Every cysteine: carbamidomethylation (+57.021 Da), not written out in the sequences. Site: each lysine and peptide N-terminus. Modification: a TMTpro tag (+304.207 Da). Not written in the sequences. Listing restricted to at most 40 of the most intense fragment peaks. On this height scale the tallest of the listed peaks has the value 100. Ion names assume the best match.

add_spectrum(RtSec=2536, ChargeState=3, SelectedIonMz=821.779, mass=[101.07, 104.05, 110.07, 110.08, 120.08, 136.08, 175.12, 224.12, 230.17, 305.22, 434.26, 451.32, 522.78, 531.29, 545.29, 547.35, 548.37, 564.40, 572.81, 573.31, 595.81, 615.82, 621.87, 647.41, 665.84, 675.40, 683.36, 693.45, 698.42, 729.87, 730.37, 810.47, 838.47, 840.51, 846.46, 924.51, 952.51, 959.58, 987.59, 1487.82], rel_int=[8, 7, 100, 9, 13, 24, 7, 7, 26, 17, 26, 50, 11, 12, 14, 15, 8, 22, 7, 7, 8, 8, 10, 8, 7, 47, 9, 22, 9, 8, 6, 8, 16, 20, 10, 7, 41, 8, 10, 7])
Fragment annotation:
101.07,imm. Q
110.07,imm. H
120.08,imm. F
136.08,imm. Y
305.22,cleaved tag
434.26,b1
451.32,y1
545.29,b6^2+
547.35,b2
564.40,y2
595.81,b7^2+
615.82,b8-17^2+
647.41,a3
665.84,b9-18^2+
675.40,b3
693.45,y3
729.87,b10-18^2+
730.37,b10-17^2+
810.47,a4
838.47,b4
840.51,y4
952.51,b5
987.59,y5
Putative peptide: ELQYNHTGTQFFEIK (secure)
Modified residues: only the fixed ones; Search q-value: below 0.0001; Source protein: Tubulinyl-Tyr carboxypeptidase 1 (Vash1, Q8C1W1); Location: 141-155; Protein's organism: Mus musculus; Observed mass: 2462.315 Da

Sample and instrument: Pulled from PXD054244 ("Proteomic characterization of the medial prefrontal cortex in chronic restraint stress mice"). Sample origin: Mus musculus. Experimental condition: material: medial prefrontal cortex. The peptides result from digestion with trypsin. Mass spectrometer: Orbitrap Fusion Lumos.